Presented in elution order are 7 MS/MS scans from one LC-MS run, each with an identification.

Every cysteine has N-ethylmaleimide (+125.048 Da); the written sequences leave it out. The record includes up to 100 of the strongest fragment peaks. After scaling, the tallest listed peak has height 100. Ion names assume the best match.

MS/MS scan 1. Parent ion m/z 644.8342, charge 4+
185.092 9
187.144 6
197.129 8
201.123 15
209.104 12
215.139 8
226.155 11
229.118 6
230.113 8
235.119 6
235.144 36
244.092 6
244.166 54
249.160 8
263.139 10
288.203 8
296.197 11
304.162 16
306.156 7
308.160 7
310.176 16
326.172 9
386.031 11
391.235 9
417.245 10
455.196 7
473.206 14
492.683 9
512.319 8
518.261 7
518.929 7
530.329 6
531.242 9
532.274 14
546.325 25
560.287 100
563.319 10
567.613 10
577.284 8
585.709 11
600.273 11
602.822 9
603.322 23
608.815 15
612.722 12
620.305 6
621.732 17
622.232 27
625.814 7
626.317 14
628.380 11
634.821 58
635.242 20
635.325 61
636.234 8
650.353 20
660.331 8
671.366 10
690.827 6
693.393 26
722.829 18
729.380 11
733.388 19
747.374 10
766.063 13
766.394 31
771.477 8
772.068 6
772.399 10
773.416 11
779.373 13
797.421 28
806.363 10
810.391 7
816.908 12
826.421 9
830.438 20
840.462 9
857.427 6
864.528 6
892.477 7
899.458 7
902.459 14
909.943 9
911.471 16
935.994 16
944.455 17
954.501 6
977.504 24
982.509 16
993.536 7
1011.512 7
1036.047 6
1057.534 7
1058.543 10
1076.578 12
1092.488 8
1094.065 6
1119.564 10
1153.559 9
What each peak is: [(235.14, "a2"), (935.99, "y16²⁺"), (729.38, "y19³⁺"), (772.40, "y20³⁺ isotope"), (263.14, "b2"), (826.42, "y21³⁺"), (892.48, "y15²⁺"), (1011.51, "b17²⁺"), (772.07, "y20³⁺"), (1036.05, "y18²⁺"), (864.53, "y8")]
Ranked matches:
  VYQDSISSLEHCPKPVITAVHK | strong, 90%
Chemical formula: C115H182N30O35S
Precursor mass error: -1.1 ppm
Source protein: Delta(3,5)-Delta(2,4)-dienoyl-CoA isomerase, mitochondrial (Dmel\CG9577, Q9W5W8)
Another precursor seems to contribute: QTLM(ox)FSATFPK [z=2] - b2 230.11, y2 244.17, y3 391.24, y5 563.32, y6 650.35, y7 797.42, y8 944.46, y9 1057.53

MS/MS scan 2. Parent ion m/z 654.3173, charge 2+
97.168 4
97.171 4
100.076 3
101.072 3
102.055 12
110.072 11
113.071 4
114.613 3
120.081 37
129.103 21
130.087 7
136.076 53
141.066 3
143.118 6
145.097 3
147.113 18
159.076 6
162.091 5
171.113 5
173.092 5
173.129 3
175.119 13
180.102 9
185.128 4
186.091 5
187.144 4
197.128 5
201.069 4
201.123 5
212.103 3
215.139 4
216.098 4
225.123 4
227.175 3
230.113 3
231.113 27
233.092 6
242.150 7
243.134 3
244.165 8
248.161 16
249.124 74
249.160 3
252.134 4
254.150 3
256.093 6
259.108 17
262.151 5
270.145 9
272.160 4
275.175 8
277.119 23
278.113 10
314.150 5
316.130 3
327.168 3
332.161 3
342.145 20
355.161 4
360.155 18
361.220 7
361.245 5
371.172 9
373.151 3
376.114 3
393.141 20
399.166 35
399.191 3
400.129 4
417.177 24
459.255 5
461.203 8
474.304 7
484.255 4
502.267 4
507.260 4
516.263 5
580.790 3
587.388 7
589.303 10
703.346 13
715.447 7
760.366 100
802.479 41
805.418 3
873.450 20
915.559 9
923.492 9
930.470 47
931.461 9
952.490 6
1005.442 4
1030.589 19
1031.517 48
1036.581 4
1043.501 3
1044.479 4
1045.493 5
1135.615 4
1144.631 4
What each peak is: [(760.37, "y6"), (249.12, "a2"), (1031.52, "y9"), (930.47, "y8"), (120.08, "immonium F"), (417.18, "b4-H2O"), (277.12, "b2"), (129.10, "y1-H2O"), (873.45, "y7"), (360.16, "b3-H2O"), (147.11, "y1"), (259.11, "b2-H2O"), (248.16, "y2"), (703.35, "y5"), (102.06, "a1"), (589.30, "y4"), (130.09, "y1-NH3"), (159.08, "internal TG"), (143.12, "internal GL-CO"), (171.11, "internal GL"), (516.26, "y9²⁺"), (361.25, "y3"), (197.13, "internal LT-H2O"), (400.13, "internal GNC"), (187.14, "internal LT-CO"), (507.26, "y9-H2O²⁺"), (215.14, "internal LT"), (272.16, "internal TGL"), (580.79, "y10-H2O²⁺"), (254.15, "internal TGL-H2O"), (141.07, "internal TG-H2O")]
Ranked matches:
  EFTGLGNCLTK | very strong, 99%
Chemical formula: C57H90N14O19S
Precursor mass error: -2.1 ppm
Source protein: ADP,ATP carrier protein (sesB, Q26365)

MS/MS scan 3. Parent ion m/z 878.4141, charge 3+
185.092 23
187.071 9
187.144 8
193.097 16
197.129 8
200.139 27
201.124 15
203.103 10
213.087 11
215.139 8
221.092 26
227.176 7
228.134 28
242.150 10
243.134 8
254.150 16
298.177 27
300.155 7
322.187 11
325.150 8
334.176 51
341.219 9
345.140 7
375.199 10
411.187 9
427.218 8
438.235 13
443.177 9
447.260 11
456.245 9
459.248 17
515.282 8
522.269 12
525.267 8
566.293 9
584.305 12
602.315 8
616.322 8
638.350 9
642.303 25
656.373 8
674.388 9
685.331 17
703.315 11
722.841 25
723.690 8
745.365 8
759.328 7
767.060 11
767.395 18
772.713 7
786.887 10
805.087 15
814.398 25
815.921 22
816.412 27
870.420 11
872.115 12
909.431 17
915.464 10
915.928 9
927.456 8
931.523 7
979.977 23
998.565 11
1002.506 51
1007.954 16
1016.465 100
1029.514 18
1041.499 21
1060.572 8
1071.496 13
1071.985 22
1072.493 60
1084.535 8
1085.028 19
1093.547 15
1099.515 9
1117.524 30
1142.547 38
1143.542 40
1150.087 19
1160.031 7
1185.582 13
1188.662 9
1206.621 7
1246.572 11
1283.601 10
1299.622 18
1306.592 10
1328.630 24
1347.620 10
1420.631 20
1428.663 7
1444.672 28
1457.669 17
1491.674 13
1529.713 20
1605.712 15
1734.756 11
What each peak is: [(1016.47, "y16²⁺"), (816.41, "y6"), (298.18, "b3-H2O"), (185.09, "b2-H2O"), (1071.99, "y17-NH3²⁺"), (1420.63, "y10"), (459.25, "y3"), (1007.95, "y16-NH3²⁺"), (1605.71, "y12"), (1071.50, "y17-H2O²⁺"), (1491.67, "y11"), (584.31, "b6-H2O"), (322.19, "y2"), (1734.76, "y13"), (703.32, "y5"), (1306.59, "y9"), (915.46, "y7"), (203.10, "b2"), (456.25, "b5-H2O"), (602.32, "b6"), (427.22, "internal PSIE")]
Ranked matches:
  TTLSAQPSIENANYCVLEDHFR | very strong, 99%
Chemical formula: C114H173N31O39S
Precursor mass error: -0.9 ppm
Source protein: Trafficking protein particle complex subunit 10 (SIDL, Q9VFB7)
Another precursor seems to contribute: NITENIYDEIDYVR [z=2] - b2 228.13, y7 909.43, y8 1072.49, y9 1185.58, y10 1299.62, y11 1428.66, y12 1529.71

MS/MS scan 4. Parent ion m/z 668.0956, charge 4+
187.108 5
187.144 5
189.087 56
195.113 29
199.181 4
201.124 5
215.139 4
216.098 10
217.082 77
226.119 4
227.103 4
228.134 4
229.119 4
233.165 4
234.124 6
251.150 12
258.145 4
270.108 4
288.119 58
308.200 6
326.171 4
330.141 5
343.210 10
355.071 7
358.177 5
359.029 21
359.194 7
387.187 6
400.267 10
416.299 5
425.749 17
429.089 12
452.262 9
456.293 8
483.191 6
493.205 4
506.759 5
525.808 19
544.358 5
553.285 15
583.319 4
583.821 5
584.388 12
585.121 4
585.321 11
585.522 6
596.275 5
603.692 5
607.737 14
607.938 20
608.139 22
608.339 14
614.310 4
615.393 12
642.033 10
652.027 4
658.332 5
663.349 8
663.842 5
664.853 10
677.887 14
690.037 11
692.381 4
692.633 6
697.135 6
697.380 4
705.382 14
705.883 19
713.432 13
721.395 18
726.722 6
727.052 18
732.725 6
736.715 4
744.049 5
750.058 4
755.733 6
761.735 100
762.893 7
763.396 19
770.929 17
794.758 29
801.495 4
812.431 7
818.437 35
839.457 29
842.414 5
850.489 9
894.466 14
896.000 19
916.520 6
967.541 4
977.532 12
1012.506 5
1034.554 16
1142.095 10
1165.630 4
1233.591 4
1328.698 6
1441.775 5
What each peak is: [(761.74, "y19³⁺"), (217.08, "b2"), (288.12, "b3"), (189.09, "a2"), (818.44, "y21³⁺"), (839.46, "y14²⁺"), (794.76, "y20³⁺"), (525.81, "y9²⁺"), (896.00, "y15²⁺"), (721.40, "y12²⁺"), (425.75, "y7²⁺"), (770.93, "y13²⁺"), (1034.55, "y17²⁺"), (713.43, "y6"), (977.53, "y16²⁺"), (584.39, "y5"), (251.15, "internal LH"), (690.04, "y17³⁺"), (216.10, "internal SQ"), (1142.10, "y19²⁺"), (343.21, "y3"), (664.85, "y11²⁺"), (850.49, "y7"), (456.29, "y4"), (359.19, "a4"), (732.73, "y18³⁺"), (1328.70, "y11"), (387.19, "b4"), (1441.78, "y12"), (201.12, "internal SL"), (187.11, "internal VS"), (330.14, "internal SQN"), (663.84, "parent-NH3⁴⁺"), (583.82, "y10²⁺ isotope"), (258.15, "internal EK"), (1165.63, "y10"), (493.21, "internal SQNY"), (583.32, "y10²⁺"), (270.11, "b3-H2O"), (652.03, "y16³⁺")]
Ranked matches:
  SEAVSQNYLHVIYDSLHEKLPAR | very strong, 99%
Chemical formula: C119H185N33O37
Precursor mass error: -2.9 ppm
Source protein: Polycomb protein Su(z)12 (Su(z)12, Q9NJG9)

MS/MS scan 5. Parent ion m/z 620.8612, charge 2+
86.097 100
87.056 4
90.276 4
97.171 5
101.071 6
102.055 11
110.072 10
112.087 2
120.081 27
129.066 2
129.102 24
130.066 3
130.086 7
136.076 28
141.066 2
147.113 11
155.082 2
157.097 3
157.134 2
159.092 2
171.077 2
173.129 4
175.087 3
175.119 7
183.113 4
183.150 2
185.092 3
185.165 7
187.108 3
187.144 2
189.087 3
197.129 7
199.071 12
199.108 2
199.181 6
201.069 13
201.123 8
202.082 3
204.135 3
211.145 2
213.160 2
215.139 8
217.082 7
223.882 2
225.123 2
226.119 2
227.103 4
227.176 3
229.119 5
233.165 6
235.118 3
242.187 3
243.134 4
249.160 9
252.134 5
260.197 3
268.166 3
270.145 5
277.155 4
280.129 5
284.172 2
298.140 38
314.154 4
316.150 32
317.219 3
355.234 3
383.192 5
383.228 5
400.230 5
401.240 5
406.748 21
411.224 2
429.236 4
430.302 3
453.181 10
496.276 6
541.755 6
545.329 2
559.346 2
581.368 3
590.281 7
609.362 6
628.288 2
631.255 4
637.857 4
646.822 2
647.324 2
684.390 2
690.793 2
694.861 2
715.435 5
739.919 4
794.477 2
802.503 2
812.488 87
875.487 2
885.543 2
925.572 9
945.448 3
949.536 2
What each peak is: [(86.10, "immonium L/I"), (812.49, "y8"), (298.14, "b3-H2O"), (316.15, "b3"), (129.10, "y1-H2O"), (406.75, "y8²⁺"), (199.07, "b2-H2O"), (102.06, "a1"), (147.11, "y1"), (925.57, "y9"), (201.12, "internal ID-CO"), (130.09, "y1-NH3"), (217.08, "b2"), (185.17, "internal VI-CO"), (199.18, "internal IL-CO"), (496.28, "internal PGIDI"), (609.36, "internal PGIDIL"), (401.24, "a4"), (383.19, "internal PGID"), (229.12, "internal ID"), (715.44, "y7"), (429.24, "b4"), (430.30, "y4"), (204.14, "y2"), (187.11, "y2-NH3"), (317.22, "y3"), (227.18, "internal IL"), (268.17, "internal IPG"), (189.09, "a2"), (213.16, "internal VI"), (155.08, "internal PG"), (411.22, "b4-H2O"), (545.33, "y5"), (794.48, "y8-H2O"), (183.15, "internal IP-CO"), (211.15, "internal IP")]
Ranked matches:
  ESVIPGIDILGK | very strong, 99%
Chemical formula: C56H97N13O18
Precursor mass error: +0.3 ppm

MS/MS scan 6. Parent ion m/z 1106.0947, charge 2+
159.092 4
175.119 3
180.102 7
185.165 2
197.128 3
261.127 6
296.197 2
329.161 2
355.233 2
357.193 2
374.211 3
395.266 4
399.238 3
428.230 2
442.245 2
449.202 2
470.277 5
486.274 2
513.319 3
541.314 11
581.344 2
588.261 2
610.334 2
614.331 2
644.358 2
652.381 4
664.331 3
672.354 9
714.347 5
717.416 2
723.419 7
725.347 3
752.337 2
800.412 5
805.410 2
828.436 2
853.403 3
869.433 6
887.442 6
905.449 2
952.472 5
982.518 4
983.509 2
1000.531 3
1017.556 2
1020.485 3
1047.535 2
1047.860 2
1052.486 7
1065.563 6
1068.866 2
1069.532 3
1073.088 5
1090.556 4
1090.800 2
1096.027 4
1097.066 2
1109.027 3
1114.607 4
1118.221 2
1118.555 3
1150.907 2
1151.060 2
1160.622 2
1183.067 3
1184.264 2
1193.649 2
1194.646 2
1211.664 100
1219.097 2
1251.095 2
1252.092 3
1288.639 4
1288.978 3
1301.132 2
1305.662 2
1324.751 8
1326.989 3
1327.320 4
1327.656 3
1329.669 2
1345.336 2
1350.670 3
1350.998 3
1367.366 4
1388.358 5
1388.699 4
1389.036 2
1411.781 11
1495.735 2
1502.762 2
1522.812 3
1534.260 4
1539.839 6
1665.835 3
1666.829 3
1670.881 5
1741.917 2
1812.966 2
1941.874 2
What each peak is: [(1211.66, "y11"), (1411.78, "y13"), (541.31, "b5"), (672.35, "b6"), (1324.75, "y12"), (887.44, "b8"), (869.43, "b8-H2O"), (1539.84, "y14"), (800.41, "b7"), (470.28, "b4"), (1670.88, "y15"), (982.52, "b9-H2O"), (159.09, "immonium W"), (1114.61, "y10"), (399.24, "b3"), (1522.81, "y14-NH3"), (1000.53, "b9"), (513.32, "a5"), (428.23, "internal VWAA"), (1741.92, "y16"), (1194.65, "b11"), (329.16, "internal WAA"), (1017.56, "y9"), (185.17, "a2"), (1193.65, "y11-H2O"), (983.51, "b9-NH3"), (1812.97, "y17"), (357.19, "internal VWA"), (644.36, "a6"), (717.42, "y6")]
Ranked matches:
  LVWAAMQSLPPTQATEQVLK | very strong, 99%
Chemical formula: C100H163N25O29S
Precursor mass error: -0.9 ppm
Source protein: UDP-glucose:glycoprotein glucosyltransferase (Uggt, Q09332)

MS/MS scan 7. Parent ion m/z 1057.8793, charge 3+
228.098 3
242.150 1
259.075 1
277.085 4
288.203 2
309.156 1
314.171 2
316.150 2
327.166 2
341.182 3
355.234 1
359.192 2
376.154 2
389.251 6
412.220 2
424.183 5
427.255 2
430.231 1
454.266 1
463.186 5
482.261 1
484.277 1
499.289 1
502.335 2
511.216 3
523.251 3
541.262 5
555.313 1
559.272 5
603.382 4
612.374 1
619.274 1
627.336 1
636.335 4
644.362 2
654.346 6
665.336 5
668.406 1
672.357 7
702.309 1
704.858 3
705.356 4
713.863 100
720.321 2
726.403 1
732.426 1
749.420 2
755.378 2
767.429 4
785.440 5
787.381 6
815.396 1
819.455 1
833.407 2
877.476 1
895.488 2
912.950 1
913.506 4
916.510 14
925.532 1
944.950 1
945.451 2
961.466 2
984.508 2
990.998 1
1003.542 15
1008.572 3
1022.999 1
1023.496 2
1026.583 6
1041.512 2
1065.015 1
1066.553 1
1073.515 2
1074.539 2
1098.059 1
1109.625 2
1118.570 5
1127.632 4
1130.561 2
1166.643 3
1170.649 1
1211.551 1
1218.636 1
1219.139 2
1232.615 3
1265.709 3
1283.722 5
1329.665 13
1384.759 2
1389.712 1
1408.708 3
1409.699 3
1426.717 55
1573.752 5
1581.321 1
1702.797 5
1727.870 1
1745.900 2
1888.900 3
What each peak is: [(713.86, "y13²⁺"), (1426.72, "y13"), (1003.54, "y9"), (916.51, "y8"), (1329.67, "y12"), (672.36, "b7"), (787.38, "y14²⁺"), (654.35, "b7-H2O"), (1026.58, "b10"), (389.25, "y3"), (559.27, "b6"), (665.34, "y12²⁺"), (1702.80, "y15"), (785.44, "b8"), (424.18, "internal PPND"), (1283.72, "b13"), (1118.57, "y10"), (1573.75, "y14"), (463.19, "internal SVEM(ox)"), (541.26, "b6-H2O"), (277.09, "internal EM(ox)"), (913.51, "b9"), (767.43, "b8-H2O"), (705.36, "y13-NH3²⁺"), (1127.63, "b11"), (603.38, "y5"), (704.86, "y13-H2O²⁺"), (511.22, "internal PPNDS"), (1265.71, "b13-H2O"), (228.10, "b3-H2O"), (1888.90, "y17"), (1409.70, "y13-NH3"), (1008.57, "b10-H2O"), (341.18, "b4-H2O"), (1232.62, "y11"), (1408.71, "y13-H2O"), (1166.64, "b12-H2O"), (316.15, "internal SVE"), (1023.50, "y19²⁺ isotope"), (945.45, "y17²⁺ isotope"), (359.19, "b4"), (412.22, "b5-H2O"), (1745.90, "b17"), (895.49, "b9-H2O"), (314.17, "internal IAE"), (288.20, "y2"), (1073.52, "y20²⁺"), (427.26, "internal IAEI"), (1109.63, "b11-H2O"), (502.34, "y4"), (644.36, "a7"), (755.38, "y14-CH4SO²⁺"), (376.15, "internal VEM(ox)"), (309.16, "internal PPN"), (430.23, "b5"), (1023.00, "y19²⁺"), (819.46, "y7"), (242.15, "internal LQ"), (944.95, "y17²⁺"), (991.00, "y19-CH4SO²⁺"), (355.23, "internal ILQ"), (732.43, "y6"), (912.95, "y17-CH4SO²⁺"), (259.08, "internal EM(ox)-H2O"), (1065.02, "y20-NH3²⁺"), (484.28, "internal EILQ")]
Ranked matches:
  GSTIAEILQLTGVSVEM(ox)PPNDSPSETITLR | very strong, 99%
Chemical formula: C135H227N35O50S
Precursor mass error: +4.5 ppm
Source protein: Drosophila dodeca-satellite protein 1 (Dp1, Q9U982)

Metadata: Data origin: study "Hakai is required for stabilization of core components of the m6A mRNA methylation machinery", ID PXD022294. Origin (species): Drosophila melanogaster. Sample details: strain: S2R+; material: cells; genotype: control knockdown (lacZ dsRNA). Digestion enzyme: trypsin. Measured on Q Exactive Plus (HCD).